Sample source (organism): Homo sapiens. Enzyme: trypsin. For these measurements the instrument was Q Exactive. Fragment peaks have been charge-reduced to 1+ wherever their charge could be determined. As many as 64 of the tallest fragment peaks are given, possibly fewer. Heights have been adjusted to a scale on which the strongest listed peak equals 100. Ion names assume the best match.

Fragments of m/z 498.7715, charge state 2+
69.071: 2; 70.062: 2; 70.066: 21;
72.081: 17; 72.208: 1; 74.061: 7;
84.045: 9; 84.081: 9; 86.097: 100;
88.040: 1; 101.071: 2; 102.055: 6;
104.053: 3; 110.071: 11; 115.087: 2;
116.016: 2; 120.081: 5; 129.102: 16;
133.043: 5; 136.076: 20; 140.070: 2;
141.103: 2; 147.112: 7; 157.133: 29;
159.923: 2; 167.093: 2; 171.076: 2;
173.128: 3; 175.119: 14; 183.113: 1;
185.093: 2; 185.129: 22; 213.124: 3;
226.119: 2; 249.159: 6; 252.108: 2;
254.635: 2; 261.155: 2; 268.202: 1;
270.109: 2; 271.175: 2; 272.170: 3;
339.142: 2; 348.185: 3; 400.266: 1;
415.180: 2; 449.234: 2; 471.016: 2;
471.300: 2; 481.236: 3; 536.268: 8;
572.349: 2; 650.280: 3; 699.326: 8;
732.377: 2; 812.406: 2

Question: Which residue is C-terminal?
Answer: Lysine, i.e. K.

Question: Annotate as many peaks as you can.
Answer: 86.097 -> imm(L/I); 157.133 -> a2; 185.129 -> b2; 136.076 -> imm(Y); 129.102 -> y1-H2O; 84.081 -> imm(K-NH3); 536.268 -> y5; 699.326 -> y6; 147.112 -> y1; 74.061 -> imm(T); 348.185 -> y3; 812.406 -> y7; 261.155 -> y2; 449.234 -> y4

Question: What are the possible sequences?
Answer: ALIYSTSNK
Probability correct: 99%
Competing matches: n/a

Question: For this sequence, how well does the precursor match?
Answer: A theoretical m/z of 498.7717 puts the error at -0.3 ppm.

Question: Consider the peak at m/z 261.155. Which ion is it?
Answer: The ion observed at m/z 261.155 is y2. It represents the last 2 residues (NK), charge 1+.

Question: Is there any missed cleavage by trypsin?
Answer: None were missed.